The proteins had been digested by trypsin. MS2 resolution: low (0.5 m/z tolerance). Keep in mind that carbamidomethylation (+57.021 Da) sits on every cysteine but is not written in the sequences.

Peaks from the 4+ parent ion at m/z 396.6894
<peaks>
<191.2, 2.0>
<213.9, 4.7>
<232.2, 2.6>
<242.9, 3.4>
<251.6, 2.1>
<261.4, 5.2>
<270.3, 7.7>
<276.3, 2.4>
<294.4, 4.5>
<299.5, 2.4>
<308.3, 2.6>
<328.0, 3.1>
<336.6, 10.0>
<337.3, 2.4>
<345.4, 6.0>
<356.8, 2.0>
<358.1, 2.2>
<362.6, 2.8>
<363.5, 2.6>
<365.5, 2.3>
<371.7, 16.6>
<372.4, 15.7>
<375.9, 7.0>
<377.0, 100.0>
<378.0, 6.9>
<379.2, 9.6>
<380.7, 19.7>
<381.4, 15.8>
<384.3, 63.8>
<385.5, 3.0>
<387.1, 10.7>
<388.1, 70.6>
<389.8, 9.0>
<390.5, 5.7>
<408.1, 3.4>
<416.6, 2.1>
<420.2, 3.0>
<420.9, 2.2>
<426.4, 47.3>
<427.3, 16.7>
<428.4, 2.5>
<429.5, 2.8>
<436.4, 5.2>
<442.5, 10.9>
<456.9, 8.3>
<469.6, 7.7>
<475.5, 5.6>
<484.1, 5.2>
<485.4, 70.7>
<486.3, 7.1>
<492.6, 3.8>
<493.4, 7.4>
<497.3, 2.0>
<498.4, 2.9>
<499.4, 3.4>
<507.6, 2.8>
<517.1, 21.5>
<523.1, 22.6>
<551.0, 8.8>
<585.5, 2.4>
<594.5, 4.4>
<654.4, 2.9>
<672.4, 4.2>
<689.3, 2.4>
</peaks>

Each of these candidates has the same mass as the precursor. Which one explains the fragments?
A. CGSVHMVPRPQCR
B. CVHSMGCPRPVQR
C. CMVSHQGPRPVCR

The answer is B, CVHSMGCPRPVQR. Matching the b and y ions to the spectrum gives 6 for A, 17 for B and 6 for C.

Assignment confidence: 99%
Assignments: 499.4 -> y(4) | 377.0 -> y(6)²⁺ | 456.9 -> y(7)²⁺ | 485.4 -> y(8)²⁺ | 551.0 -> y(9)²⁺ | 442.5 -> y(11)³⁺ | 484.1 -> b(4) | 672.4 -> b(6) | 336.6 -> b(6)²⁺ | 384.3 -> y(3)-H2O | 379.2 -> b(3)-H2O | 385.5 -> y(3)-H2O isotope